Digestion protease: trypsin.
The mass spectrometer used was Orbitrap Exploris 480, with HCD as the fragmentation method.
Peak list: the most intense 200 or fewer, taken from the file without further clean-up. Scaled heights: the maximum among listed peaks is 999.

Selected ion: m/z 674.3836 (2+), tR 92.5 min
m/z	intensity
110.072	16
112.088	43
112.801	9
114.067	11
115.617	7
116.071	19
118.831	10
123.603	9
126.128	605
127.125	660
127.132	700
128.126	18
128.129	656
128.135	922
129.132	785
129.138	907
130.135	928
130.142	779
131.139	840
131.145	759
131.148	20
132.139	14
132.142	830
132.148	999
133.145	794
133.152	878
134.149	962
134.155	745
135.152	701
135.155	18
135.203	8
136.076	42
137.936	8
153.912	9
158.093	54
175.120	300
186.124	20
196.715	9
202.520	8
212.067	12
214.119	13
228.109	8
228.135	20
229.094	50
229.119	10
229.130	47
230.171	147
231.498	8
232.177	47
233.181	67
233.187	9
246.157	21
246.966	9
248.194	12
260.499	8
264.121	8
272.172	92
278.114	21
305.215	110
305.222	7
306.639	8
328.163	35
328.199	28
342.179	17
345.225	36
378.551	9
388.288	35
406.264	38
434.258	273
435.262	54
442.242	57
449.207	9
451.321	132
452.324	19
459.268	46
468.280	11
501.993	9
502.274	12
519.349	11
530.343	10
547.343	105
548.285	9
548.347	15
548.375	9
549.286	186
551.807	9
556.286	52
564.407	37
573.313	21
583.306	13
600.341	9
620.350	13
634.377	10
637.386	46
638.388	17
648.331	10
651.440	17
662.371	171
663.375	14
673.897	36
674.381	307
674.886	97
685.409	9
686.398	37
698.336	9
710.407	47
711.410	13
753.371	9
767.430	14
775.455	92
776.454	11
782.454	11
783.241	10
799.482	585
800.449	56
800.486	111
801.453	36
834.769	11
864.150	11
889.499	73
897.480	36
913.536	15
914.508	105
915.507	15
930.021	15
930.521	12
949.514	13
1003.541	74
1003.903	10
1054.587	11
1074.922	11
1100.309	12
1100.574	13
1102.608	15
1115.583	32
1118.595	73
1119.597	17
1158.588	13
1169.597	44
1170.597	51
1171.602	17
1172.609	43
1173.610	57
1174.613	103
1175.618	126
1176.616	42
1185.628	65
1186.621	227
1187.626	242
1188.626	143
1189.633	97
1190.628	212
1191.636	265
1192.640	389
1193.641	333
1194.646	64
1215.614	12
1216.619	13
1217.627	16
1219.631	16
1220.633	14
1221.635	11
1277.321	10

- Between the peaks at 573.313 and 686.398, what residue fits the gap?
  The separation is 113.085, consistent with leucine or isoleucine (L/I) at residue mass 113.084.

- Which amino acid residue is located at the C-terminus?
  Arginine, R.

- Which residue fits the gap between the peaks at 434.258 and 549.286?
  The gap comes to 115.028. The residue that fits is aspartate (D), residue mass 115.027.

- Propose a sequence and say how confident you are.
  (+304.21)-EDLLNNVAR (0.99)

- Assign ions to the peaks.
  y1 175.120; y2 246.157; y3 345.225; y4 459.268; y5 573.313; y6 686.398; y7 799.482; y8 914.508; b1 434.258; b2 549.286; b3 662.371; b4 775.455; b5 889.499; b6 1003.541; b7 1102.608; y1-NH3 158.093; y2-NH3 229.130; y3-NH3 328.199; y4-NH3 442.242; y5-NH3 556.286; y7-NH3 782.454; y8-NH3 897.480; a1 406.264; a3 634.377; precursor^2+ 674.381; internal-NNV 328.163; internal-LNN 342.179; imm. R-NH3 112.088; tag ion 305.215; reporter ion 126.128; reporter ion 127.125; reporter ion 127.132; reporter ion 128.126; reporter ion 128.129; reporter ion 128.135; reporter ion 129.132; reporter ion 129.138; reporter ion 130.135; reporter ion 130.142; reporter ion 131.139; reporter ion 131.145; reporter ion 131.148; reporter ion 132.139; reporter ion 132.142; reporter ion 132.148; reporter ion 133.145; reporter ion 133.152; reporter ion 134.149; reporter ion 134.155; reporter ion 135.152; reporter ion 135.155; b1 isotope 435.262; b3 isotope 663.375; precursor^2+ isotope 674.886; b4 isotope 776.454; y7 isotope 800.486; y8 isotope 915.507